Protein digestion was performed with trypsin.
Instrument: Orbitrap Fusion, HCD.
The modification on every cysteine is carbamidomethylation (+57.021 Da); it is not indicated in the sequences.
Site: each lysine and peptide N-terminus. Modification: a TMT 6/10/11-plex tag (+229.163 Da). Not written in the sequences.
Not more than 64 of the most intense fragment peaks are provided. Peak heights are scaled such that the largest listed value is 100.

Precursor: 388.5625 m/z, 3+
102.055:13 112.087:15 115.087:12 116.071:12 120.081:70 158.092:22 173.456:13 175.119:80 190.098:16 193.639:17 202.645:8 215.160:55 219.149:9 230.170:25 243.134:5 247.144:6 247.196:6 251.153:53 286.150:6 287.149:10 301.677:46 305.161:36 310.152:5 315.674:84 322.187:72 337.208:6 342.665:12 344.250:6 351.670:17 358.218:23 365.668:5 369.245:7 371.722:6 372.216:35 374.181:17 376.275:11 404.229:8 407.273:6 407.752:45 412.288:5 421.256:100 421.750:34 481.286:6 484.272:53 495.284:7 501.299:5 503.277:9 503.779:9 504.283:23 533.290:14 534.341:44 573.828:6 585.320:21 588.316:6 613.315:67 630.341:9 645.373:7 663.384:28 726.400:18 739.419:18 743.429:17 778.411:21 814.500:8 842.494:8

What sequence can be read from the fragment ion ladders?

Precursor at m/z 388.5625 and 3+, hence neutral mass 1162.666 Da.

y series, C-terminal end first, starting from the mass of water plus a proton (19.018):
y1 175.119: +156.101 = R
y2 322.187: +147.068 = F
y3 421.256: +99.069 = V
y4 534.341: +113.085 = L/I
y5 663.384: +129.043 = E
y6 778.411: +115.027 = D
MH+ exceeds the last y ion by 385.26, corresponding to R with the terminal +229.16

b fragments, read from the N-terminus, starting with one proton (1.007):
b2 501.299: +500.292 = possibly D + R, after taking off the terminal +229.16 (order not shown)
b3 630.341: +129.042 = E
b4 743.429: +113.088 = L/I
b5 842.494: +99.065 = V
Taking water and the last b ion from MH+ leaves 303.17 = possibly F + R (order not shown)

The peptide in the match is RDELVFR, at 1162.666 Da by calculation. These steps cannot tell L from I.

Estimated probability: 99%
Fragment matches: 421.256 is y3, 315.674 is b3²⁺, 175.119 is y1, 322.187 is y2, 120.081 is immonium F, 613.315 is b3-NH3, 251.153 is b2²⁺, 484.272 is b2-NH3, 534.341 is y4, 305.161 is y2-NH3, 372.216 is b4²⁺, 421.750 is b5²⁺, 663.384 is y5, 230.170 is whole tag, 158.092 is y1-NH3, 778.411 is y6, 726.400 is b4-NH3, 193.639 is b1²⁺, 743.429 is b4, 112.087 is immonium R-NH3, 102.055 is immonium E, 630.341 is b3, 219.149 is internal VF-CO, 842.494 is b5, 404.229 is y3-NH3, 814.500 is a5, 645.373 is y5-H2O, 495.284 is b6²⁺, 247.144 is internal VF, 501.299 is b2, 243.134 is internal EL